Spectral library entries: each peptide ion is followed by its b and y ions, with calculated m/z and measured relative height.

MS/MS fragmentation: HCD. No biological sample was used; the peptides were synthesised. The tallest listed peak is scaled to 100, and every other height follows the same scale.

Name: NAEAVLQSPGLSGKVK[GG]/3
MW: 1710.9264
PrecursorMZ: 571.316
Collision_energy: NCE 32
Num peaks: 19
186.087 30 b2
315.130 19 b3
386.167 28 b4
450.269 73 y8^2
485.235 30 b5
488.319 4 y3
493.785 14 y9^2
545.341 22 y4
598.320 13 b6
614.356 4 y11^2
632.373 59 y5
726.378 3 b7
745.457 17 y6
802.478 40 y7
813.410 4 b8
899.531 100 y8
986.563 47 y9
1114.621 10 y10
1227.706 4 y11

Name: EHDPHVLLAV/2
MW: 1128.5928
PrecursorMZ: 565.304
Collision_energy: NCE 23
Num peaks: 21
118.086 8 y1
189.123 26 y2
267.109 14 b2
302.207 9 y3
308.627 3 b5^2
358.162 18 b6^2
382.136 17 b3
414.704 58 b7^2
415.292 6 y4
471.246 98 b8^2
500.782 5 y9^2
506.764 100 b9^2
514.360 1 y5
616.247 7 b5
651.419 2 y6
715.316 15 b6
748.472 16 y7
828.400 22 b7
863.499 11 y8
941.484 17 b8
1012.521 8 b9

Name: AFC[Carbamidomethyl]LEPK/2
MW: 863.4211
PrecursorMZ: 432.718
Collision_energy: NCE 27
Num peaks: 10
147.113 3 y1
219.113 16 b2
244.166 56 y2
323.665 9 y5^2
373.208 5 y3
379.143 8 b3
397.199 16 y6^2
486.292 21 y4
646.323 100 y5
793.391 10 y6

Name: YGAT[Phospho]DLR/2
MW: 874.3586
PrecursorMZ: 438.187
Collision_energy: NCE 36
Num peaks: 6
175.119 23 y1
221.092 20 b2
288.203 100 y2
292.129 2 b3
403.230 8 y3
712.303 3 y6

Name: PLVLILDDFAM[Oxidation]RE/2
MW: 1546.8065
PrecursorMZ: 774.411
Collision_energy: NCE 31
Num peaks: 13
211.144 96 b2
310.213 100 b3
423.297 60 b4
522.234 4 y4
536.381 20 b5
649.465 5 b6
669.302 13 y5
784.329 13 y6
899.356 30 y7
1012.440 53 y8
1125.525 30 y9
1238.609 26 y10
1337.677 17 y11

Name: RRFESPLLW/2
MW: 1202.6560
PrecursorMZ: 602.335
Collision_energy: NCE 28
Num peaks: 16
205.097 26 y1
295.164 3 b4^2
313.210 3 b2
318.181 19 y2
338.680 2 b5^2
387.206 1 b6^2
443.748 37 b7^2
460.278 4 b3
500.290 100 b8^2
528.318 7 y4
589.320 15 b4
615.350 11 y5
676.353 2 b5
886.489 9 b7
999.573 8 b8
1047.562 1 y8

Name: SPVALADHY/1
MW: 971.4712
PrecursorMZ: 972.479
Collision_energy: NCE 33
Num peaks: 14
185.092 15 b2
284.160 39 b3
319.140 100 y2
355.198 97 b4
434.167 53 y3
468.282 47 b5
505.204 63 y4
539.319 26 b6
618.288 42 y5
654.346 54 b7
689.325 55 y6
788.394 10 y7
791.405 41 b8
885.446 8 y8

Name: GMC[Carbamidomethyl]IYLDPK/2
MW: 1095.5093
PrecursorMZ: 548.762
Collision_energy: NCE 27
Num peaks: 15
147.113 3 y1
189.069 11 b2
244.166 100 y2
349.100 40 b3
359.193 12 y3
454.731 19 y7^2
462.184 5 b4
472.277 11 y4
520.251 2 y8^2
625.247 4 b5
635.340 55 y5
738.331 2 b6
748.424 44 y6
853.358 2 b7
908.455 60 y7

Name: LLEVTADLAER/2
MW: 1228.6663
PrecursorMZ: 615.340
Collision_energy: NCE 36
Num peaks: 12
175.119 29 y1
227.175 84 b2
304.162 5 y2
356.218 31 b3
375.199 11 y3
488.283 69 y4
603.310 27 y5
674.347 38 y6
775.394 100 y7
874.463 57 y8
1003.505 84 y9
1116.589 9 y10

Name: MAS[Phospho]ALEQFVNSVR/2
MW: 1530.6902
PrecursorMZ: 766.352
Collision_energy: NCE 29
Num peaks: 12
175.119 18 y1
203.085 9 b2
274.187 7 y2
361.219 12 y3
370.083 7 b3
475.262 28 y4
574.331 27 y5
721.399 43 y6
849.458 52 y7
978.500 100 y8
1091.584 41 y9
1162.621 15 y10

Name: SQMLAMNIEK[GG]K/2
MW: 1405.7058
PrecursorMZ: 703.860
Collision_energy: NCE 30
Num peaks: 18
147.113 6 y1
216.098 100 b2
347.138 48 b3
389.251 25 y2
460.222 9 b4
518.293 17 y3
530.795 2 y8^2
531.260 7 b5
596.315 3 y9^2
631.377 11 y4
662.300 2 b6
745.420 24 y5
776.343 1 b7
876.461 45 y6
889.427 2 b8
947.498 73 y7
1060.582 35 y8
1191.622 35 y9

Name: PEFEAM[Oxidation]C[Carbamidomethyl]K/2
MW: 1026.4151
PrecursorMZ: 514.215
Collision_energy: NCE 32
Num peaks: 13
147.113 7 y1
227.103 100 b2
307.143 40 y2
374.171 15 b3
401.167 1 y6^2
454.179 19 y3
503.214 7 b4
525.216 40 y4
574.251 6 b5
654.259 28 y5
721.286 2 b6
801.327 93 y6
930.370 52 y7

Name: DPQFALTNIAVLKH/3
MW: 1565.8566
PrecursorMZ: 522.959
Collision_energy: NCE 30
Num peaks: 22
156.077 68 y1
213.087 21 b2
284.172 17 y2
340.726 9 y6^2
341.146 21 b3
397.256 40 y3
397.748 6 y7^2
448.272 29 y8^2
488.214 20 b4
496.324 48 y4
504.814 21 y9^2
540.332 40 y10^2
559.251 32 b5
567.361 100 y5
613.866 58 y11^2
672.335 34 b6
677.896 16 y12^2
680.445 16 y6
773.383 13 b7
794.488 19 y7
887.426 26 b8
895.536 21 y8